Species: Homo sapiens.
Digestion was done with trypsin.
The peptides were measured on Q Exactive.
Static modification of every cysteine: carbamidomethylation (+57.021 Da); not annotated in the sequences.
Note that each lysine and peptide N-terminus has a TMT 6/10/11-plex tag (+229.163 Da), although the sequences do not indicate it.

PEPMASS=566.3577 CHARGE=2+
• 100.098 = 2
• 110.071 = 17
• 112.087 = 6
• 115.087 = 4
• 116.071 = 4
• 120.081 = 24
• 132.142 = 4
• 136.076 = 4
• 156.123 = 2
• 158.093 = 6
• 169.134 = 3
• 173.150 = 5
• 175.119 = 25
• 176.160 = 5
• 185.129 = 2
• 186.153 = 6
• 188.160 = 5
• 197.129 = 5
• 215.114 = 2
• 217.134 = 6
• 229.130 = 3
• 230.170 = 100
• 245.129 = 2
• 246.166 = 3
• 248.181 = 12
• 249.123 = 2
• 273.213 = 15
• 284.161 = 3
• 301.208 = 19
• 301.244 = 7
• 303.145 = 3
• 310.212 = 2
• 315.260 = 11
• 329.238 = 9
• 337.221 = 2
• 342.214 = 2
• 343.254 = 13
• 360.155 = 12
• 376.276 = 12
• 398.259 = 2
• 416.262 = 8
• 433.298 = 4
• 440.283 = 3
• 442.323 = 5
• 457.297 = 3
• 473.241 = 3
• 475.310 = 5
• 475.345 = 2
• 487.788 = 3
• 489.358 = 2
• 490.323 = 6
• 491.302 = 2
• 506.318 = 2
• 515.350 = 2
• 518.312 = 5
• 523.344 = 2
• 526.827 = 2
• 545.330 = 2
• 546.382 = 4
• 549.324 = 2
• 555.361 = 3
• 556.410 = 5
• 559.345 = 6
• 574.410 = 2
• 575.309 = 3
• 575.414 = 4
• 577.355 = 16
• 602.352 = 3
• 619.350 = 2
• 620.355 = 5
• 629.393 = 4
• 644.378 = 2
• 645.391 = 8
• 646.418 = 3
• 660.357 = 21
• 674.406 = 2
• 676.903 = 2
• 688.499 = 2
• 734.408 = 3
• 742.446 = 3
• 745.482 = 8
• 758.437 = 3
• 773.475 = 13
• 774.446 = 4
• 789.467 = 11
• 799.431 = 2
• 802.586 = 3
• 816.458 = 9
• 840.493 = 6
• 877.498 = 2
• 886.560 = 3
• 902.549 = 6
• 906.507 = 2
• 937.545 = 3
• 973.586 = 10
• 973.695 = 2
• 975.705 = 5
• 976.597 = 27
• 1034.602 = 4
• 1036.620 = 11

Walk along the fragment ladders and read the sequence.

The neutral mass is 1130.701 Da for the 2+ precursor at m/z 566.3577.

The y-ion series, read from the C-terminus, with a start of 19.018 (water plus a proton):
y1 175.119: +156.101 = R
y(n) 555.361: +380.242 = a gap, left open
y(n) 789.467: +234.106 = a gap consistent with A + Y, or F + S, or H + P
What is left from the last y ion to MH+: 342.24 = L/I with the terminal +229.16

Stepping through the b ions from the N-terminus, beginning from a proton (1.007):
b1 343.254: +342.247 = L/I with the terminal +229.16
b2 490.323: +147.069 = F
b3 577.355: +87.032 = S
b4 674.406: +97.051 = P
b5 773.475: +99.069 = V
b6 886.560: +113.085 = L/I
Remaining mass between the last b ion and MH+ - H2O: 227.14 = a gap consistent with A + R, or L/I + N, or Q + V

The complement of y 175.119 lies 71.04 from b 886.560: A

The match is LFSPVIAR (calculated mass 1130.701 Da). Caveat: nothing in these steps tells L from I.

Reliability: firm, 99%
Peaks accounted for: 112.087 = imm(R-17) | 120.081 = imm(F) | 158.093 = y1-17 | 175.119 = y1 | 229.130 = y2-17 | 230.170 = tag ion | 284.161 = int(SPV) | 310.212 = int(PVI) | 315.260 = a1 | 342.214 = y3-17 | 343.254 = b1 | 490.323 = b2 | 555.361 = y5 | 559.345 = b3-18 | 577.355 = b3 | 674.406 = b4 | 745.482 = a5 | 773.475 = b5 | 789.467 = y7 | 886.560 = b6